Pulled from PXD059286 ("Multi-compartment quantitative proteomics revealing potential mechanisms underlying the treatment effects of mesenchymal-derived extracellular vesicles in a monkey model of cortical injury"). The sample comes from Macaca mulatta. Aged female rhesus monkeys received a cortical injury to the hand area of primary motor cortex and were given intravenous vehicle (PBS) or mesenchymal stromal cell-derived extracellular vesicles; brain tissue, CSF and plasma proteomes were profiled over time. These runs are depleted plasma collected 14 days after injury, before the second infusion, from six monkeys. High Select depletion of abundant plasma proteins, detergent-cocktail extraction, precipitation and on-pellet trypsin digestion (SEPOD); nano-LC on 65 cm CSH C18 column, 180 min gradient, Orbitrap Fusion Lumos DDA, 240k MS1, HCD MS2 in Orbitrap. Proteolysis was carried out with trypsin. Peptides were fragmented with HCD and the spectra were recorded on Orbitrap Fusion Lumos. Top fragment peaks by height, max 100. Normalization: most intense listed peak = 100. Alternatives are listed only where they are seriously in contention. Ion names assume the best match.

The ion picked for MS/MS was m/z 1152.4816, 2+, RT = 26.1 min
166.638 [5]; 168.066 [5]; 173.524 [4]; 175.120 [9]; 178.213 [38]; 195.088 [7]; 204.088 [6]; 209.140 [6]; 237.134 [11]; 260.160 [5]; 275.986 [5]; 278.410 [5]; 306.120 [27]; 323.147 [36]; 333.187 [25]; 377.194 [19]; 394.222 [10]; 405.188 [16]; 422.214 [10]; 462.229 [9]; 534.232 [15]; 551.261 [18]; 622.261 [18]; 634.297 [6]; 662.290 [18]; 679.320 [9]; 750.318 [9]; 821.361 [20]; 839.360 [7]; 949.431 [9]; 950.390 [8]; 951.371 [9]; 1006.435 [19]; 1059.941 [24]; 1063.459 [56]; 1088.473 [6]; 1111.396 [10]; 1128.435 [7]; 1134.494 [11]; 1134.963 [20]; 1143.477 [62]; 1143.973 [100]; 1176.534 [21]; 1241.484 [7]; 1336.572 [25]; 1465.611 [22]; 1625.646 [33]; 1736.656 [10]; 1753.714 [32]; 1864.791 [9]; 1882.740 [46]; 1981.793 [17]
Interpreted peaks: 1143.97 = p-NH3++, 1143.48 = p-H2O++, 1063.46 = y10, 1882.74 = y16, 323.15 = b3, 1625.65 = y14, 1753.71 = y15, 306.12 = b3-NH3, 333.19 = y3, 1336.57 = y12, 1059.94 = y18++, 1465.61 = y13, 1176.53 = y11, 821.36 = y7, 1006.44 = y9, 662.29 = b6-NH3, 622.26 = y5, 551.26 = b5, 1981.79 = y17, 405.19 = b4-NH3, 534.23 = b5-NH3, 237.13 = HV internal, 1736.66 = y15-NH3, 394.22 = a4, 422.21 = b4, 1111.40 = b9-NH3, 951.37 = b8-NH3, 175.12 = y1, 949.43 = y8, 750.32 = y6, 462.23 = y4, 679.32 = b6, 950.39 = b8-H2O, 1241.48 = b10, 195.09 = GH internal, 1128.44 = b9, 839.36 = b7, 1088.47 = y19++, 209.14 = HV-CO internal
Interpretation: QGHVEQC(+57.02)EC(+57.02)LGGQAQC(+57.02)EGTR, 99%
Formula: C88H142N32O35S3; Monoisotopic mass: 2302.9477 Da; Precursor error: +0.4 ppm; Intensity explained: 85%; Backbone bonds with an ion: 18 of 19; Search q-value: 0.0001